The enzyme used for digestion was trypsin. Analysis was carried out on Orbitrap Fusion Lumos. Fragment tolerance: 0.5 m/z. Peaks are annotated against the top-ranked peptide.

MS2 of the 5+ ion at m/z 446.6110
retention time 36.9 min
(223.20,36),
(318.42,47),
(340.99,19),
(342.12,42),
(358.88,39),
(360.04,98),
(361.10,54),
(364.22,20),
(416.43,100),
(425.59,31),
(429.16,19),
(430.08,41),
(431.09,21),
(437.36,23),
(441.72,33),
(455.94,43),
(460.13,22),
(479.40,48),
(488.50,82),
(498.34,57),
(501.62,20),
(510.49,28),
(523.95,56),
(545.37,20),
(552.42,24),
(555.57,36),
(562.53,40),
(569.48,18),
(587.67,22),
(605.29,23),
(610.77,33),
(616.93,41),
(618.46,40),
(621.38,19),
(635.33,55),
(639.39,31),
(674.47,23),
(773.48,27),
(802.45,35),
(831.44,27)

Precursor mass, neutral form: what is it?
It comes to 2228.019 Da, via (m/z − 1.00728) × 5.

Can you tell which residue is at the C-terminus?
It is arginine (R).

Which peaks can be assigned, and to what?
y_5++ at 318.42, b_3-H2O at 364.22, y_7++ at 416.43, y_9++ at 488.50, y_4 at 498.34, y_10++ at 523.95, y_17+++ at 587.67, y_11++ at 605.29, y_18+++ at 616.93, y_5 at 635.33, y_7 at 831.44

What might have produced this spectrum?
- MSYSGGRPPSYAGSPVHHGER 0.99